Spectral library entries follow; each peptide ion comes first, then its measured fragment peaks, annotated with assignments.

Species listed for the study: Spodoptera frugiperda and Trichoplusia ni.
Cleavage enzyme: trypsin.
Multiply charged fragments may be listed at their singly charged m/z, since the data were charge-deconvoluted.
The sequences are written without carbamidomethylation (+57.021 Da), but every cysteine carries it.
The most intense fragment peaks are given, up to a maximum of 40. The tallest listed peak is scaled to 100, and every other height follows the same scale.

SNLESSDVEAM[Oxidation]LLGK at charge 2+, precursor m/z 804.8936
Mz:110.0717 rel:9.8
Mz:120.0811 rel:5.2
Mz:129.1025 rel:11.9 ion:y1-H2O
Mz:136.0760 rel:7.7
Mz:147.1130 rel:7.6 ion:y1
Mz:157.0610 rel:8.4
Mz:174.0875 rel:5.3 ion:a2
Mz:175.1192 rel:15.7
Mz:185.0561 rel:9.0 ion:b2-NH3
Mz:201.1237 rel:6.2
Mz:202.0825 rel:100.0 ion:b2
Mz:204.1345 rel:21.1 ion:y2
Mz:215.1392 rel:7.4 ion:int LE-CO
Mz:243.1342 rel:11.5 ion:int LE
Mz:258.1452 rel:5.1
Mz:270.1452 rel:14.4
Mz:298.1393 rel:5.6 ion:b3-NH3
Mz:305.1608 rel:7.3
Mz:315.1669 rel:20.2 ion:b3
Mz:317.2191 rel:9.9 ion:y3
Mz:353.1821 rel:16.3
Mz:399.1886 rel:5.7
Mz:408.2254 rel:4.7
Mz:430.3031 rel:8.9 ion:y4
Mz:484.2234 rel:4.8
Mz:513.3414 rel:5.9 ion:y5-CH4SO
Mz:577.3408 rel:4.7 ion:y5
Mz:584.3781 rel:5.9 ion:y6-CH4SO
Mz:648.3748 rel:7.6 ion:y6
Mz:713.4226 rel:5.7 ion:y7-CH4SO
Mz:777.4230 rel:7.8 ion:y7
Mz:827.4746 rel:6.8
Mz:834.4465 rel:5.3
Mz:876.4886 rel:5.2 ion:y8
Mz:1014.5494 rel:4.4 ion:y10-CH4SO
Mz:1078.5468 rel:5.3 ion:y10
Mz:1101.5795 rel:14.2 ion:y11-CH4SO
Mz:1165.5780 rel:10.5 ion:y11
Mz:1230.6257 rel:6.7 ion:y12-CH4SO
Mz:1294.6204 rel:4.8 ion:y12
Confidence: high

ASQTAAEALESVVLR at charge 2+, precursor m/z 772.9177
Mz:110.0717 rel:81.0
Mz:120.0811 rel:62.2
Mz:129.1025 rel:20.3
Mz:136.0758 rel:34.5
Mz:147.1129 rel:20.4
Mz:159.0766 rel:12.6 ion:b2
Mz:175.1192 rel:97.3 ion:y1
Mz:183.1491 rel:13.4
Mz:187.1076 rel:17.2 ion:int SV
Mz:199.1807 rel:31.8
Mz:201.1234 rel:15.8
Mz:212.1029 rel:19.3
Mz:213.0873 rel:12.5
Mz:215.1029 rel:17.8
Mz:216.0985 rel:12.6 ion:int SQ
Mz:227.1754 rel:21.9
Mz:269.1248 rel:14.0 ion:b3-H2O
Mz:288.2031 rel:12.5 ion:y2
Mz:314.1697 rel:15.7 ion:int EAL
Mz:355.1611 rel:17.0
Mz:370.1719 rel:19.5 ion:b4-H2O
Mz:388.1837 rel:12.5 ion:b4
Mz:441.2082 rel:12.5 ion:b5-H2O
Mz:445.2195 rel:16.9
Mz:555.3860 rel:12.6
Mz:573.3728 rel:23.1 ion:y5
Mz:702.4150 rel:27.5 ion:y6
Mz:730.4269 rel:22.2
Mz:795.4757 rel:22.0
Mz:815.4999 rel:32.8 ion:y7
Mz:886.5358 rel:59.8 ion:y8
Mz:951.5749 rel:44.9
Mz:1015.5793 rel:57.7 ion:y9
Mz:1086.6155 rel:97.5 ion:y10
Mz:1157.6525 rel:57.4 ion:y11
Mz:1258.6989 rel:35.0 ion:y12
Mz:1548.8840 rel:23.2
Mz:1661.9720 rel:57.5
Mz:1745.0039 rel:100.0
Mz:1883.0641 rel:13.3
Confidence: high